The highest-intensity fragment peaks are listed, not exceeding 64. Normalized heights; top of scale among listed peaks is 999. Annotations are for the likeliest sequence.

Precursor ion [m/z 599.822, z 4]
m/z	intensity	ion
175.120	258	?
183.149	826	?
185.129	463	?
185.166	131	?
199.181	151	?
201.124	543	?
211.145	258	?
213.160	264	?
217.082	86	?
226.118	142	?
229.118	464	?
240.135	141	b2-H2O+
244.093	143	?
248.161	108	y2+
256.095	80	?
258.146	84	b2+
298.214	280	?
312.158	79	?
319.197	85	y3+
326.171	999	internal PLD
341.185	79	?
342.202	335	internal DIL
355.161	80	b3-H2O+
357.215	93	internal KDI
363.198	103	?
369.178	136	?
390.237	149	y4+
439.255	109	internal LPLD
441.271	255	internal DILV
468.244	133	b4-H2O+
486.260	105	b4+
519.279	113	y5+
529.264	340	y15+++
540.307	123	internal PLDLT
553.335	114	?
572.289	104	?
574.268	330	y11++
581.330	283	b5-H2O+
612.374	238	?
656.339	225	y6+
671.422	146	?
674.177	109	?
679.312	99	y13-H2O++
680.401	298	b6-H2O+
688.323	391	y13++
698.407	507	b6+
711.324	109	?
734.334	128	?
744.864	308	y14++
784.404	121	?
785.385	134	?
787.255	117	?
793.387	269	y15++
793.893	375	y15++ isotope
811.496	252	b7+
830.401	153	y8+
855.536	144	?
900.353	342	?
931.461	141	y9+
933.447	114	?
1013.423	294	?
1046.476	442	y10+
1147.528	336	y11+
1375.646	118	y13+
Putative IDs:
- EKDILVLPLDLTDTSSHEAATK 0.99
PTMs: none
Calculated monoisotopic mass: 2395.2482 Da
Bonds covered: 15 of 21
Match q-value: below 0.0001
Protein: Dehydrogenase/reductase SDR family member 7 (Dhrs7, Q9CXR1)
Residues: 102-123
Species: Mus musculus

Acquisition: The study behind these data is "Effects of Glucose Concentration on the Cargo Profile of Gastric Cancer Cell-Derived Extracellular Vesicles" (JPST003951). The analysed material came from Mus musculus. Experimental condition: strain: GAN-KP gastric cancer cells; material: extracellular vesicles from conditioned medium. The digest was prepared with trypsin. Data acquired on Q Exactive.